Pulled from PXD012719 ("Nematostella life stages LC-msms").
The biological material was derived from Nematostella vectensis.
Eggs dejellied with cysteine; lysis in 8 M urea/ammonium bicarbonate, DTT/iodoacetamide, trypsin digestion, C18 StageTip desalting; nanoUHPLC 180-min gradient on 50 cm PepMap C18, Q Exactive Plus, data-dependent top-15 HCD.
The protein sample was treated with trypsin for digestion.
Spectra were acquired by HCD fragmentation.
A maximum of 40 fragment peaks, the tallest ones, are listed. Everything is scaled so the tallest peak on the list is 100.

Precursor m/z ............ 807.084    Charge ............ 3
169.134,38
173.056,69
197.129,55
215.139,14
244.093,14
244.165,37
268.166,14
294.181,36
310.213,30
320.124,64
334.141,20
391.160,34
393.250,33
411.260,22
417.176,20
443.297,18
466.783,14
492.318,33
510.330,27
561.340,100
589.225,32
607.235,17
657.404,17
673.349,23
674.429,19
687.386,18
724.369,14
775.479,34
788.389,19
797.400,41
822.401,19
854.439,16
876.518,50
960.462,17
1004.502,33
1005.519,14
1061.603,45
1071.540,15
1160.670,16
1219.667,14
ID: PVITVFNENGESAGQTTLPAVFK (secure, 99%)
Chemical formula: C109H171N27O35
Monoisotopic mass: 2418.2431 Da
Intensity explained: 55%
Bonds covered: 14 of 22
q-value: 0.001
Source protein: Large ribosomal subunit protein uL4 C-terminal domain-containing protein (NEMVEDRAFT_v1g237610, A7SZ61)
Protein positions: 5-27
Organism: Nematostella vectensis
Stretches of unproven order: P1-V2, N7-G10, S12-A13, G14-Q15, P19-A20, F22-K23
Annotation:
169.134 a2
197.129 b2
215.139 int IT
244.093 int NE
268.166 int PAV
294.181 y2
310.213 b3
391.160 int FNE
393.250 y3
411.260 b4
492.318 b5-H2O
510.330 b5
561.340 y5
657.404 b6
674.429 y6
775.479 y7
876.518 y8
1061.603 y10
1071.540 b10
1219.667 y12